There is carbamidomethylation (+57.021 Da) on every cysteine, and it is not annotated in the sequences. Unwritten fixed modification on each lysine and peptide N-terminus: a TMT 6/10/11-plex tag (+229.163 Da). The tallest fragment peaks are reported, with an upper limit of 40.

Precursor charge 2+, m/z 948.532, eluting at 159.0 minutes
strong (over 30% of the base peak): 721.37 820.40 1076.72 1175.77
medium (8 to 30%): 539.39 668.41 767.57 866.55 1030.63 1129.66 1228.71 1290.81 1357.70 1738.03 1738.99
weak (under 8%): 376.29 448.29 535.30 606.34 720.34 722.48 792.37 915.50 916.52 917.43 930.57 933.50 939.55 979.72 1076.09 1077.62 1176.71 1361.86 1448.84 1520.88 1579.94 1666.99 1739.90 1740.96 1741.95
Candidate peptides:
1. SMSADVPLVVEYK, probability 0.99
Modifications: only the fixed ones; Molecular formula: C80[13C]8H144N16[15N]2O25S; Matched intensity: 89%; Bonds covered: 12 of 12; From protein: Proliferating cell nuclear antigen (PCNA, P12004); Location: 228-240; Species: Homo sapiens; Neutral mass: 1895.049 Da; Peptide ends: one end was not made by the enzyme; Residues whose order the peaks leave open: none
Ions assigned:
| m/z | ion |
|---|---|
| 721.37 | b(5)+ |
| 1076.72 | y(7)+ |
| 820.40 | b(6)+ |
| 1175.77 | y(8)+ |
| 539.39 | y(2)+ |
| 767.57 | y(4)+ |
| 668.41 | y(3)+ |
| 1129.66 | b(9)+ |
| 1228.71 | b(10)+ |
| 1290.81 | y(9)+ |
| 1357.70 | b(11)+ |
| 866.55 | y(5)+ |
| 1030.63 | b(8)+ |
| 535.30 | b(3)+ |
| 1448.84 | y(11)+ |
| 1176.71 | y(8)+ isotope |
| 606.34 | b(4)+ |
| 376.29 | y(1)+ |
| 1077.62 | y(7)+ isotope |
| 792.37 | a(6)+ |
| 939.55 | precursor-H2O++ |
| 1579.94 | y(12)+ |
| 1361.86 | y(10)+ |
| 979.72 | y(6)+ |
| 917.43 | b(7)+ |
| 1520.88 | b(12)+ |
| 448.29 | b(2)+ |
| 722.48 | b(5)+ isotope |

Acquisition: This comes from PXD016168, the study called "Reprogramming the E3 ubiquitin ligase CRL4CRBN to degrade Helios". Source species: Homo sapiens. Experimental condition: run type: fraction series; strain: Jurkat; material: cells; health: T-cell acute lymphoblastic leukemia cell line; time: 4 hours; tmt channels: vehicle (DMSO) x3, ALV1 1 µM, ALV2 1 µM; fraction: 24. Proteins were subjected to digestion with trypsin. Mass spectrometer: Orbitrap Fusion Lumos. Fragmentation method: CID. Fragment masses are of low resolution, good to about 0.5 m/z.